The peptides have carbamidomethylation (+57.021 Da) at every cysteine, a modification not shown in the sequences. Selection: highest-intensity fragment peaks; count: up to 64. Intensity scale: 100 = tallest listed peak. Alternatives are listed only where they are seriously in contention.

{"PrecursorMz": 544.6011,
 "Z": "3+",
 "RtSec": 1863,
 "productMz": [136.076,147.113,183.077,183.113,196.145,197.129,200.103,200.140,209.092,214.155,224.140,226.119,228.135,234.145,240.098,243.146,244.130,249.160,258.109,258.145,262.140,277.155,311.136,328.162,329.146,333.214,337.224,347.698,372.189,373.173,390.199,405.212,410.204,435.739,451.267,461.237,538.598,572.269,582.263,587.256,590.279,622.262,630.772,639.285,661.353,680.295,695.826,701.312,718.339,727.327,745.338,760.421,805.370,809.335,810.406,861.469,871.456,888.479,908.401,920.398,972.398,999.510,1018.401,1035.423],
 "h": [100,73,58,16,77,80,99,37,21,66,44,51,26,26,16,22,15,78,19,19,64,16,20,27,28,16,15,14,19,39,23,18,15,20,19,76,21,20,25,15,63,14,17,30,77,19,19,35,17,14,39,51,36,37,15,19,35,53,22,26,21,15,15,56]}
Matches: {"QIINKDDSQEAQDK": 0.99}
PTMs: none | Precursor mass error: +1.0 ppm | Backbone bonds with an ion: 12 of 13 | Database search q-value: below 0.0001 | Protein: Tetratricopeptide repeat protein (HMPREF0397_0477, D5RB92) | Location: 119-132 | Precursor neutral mass: 1630.781 Da
Annotated peaks: 147.113 y1, 262.140 y2, 390.199 y3, 461.237 y4, 590.279 y5, 718.339 y6, 805.370 y7, 920.398 y8, 1035.423 y9, 582.263 y10(2+), 639.285 y11(2+), 695.826 y12(2+), 244.130 y2-18, 372.189 y3-18, 373.173 y3-17, 572.269 y5-18, 701.312 y6-17, 1018.401 y9-17, 630.772 y11-17(2+), 224.140 b2-18, 337.224 b3-18, 451.267 b4-18, 347.698 b6-18(2+), 810.406 b7-17, 405.212 b7-18(2+), 214.155 a2, 538.598 parent-18(3+), 200.103 internal AQ, 200.140 internal IN-28, 228.135 internal IN, 240.098 internal QE-18, 243.146 internal NK, 258.109 internal QE, 311.136 internal QEA-18, 329.146 internal QEA

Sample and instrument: The sample was prepared from Fusobacterium nucleatum subsp. nucleatum ATCC 23726. Sample details: strain: ATCC 23726; material: cells; genome: NZ_CP028109.1. Protein cleavage by trypsin. The instrument in this experiment was Orbitrap Fusion; ions were fragmented by HCD.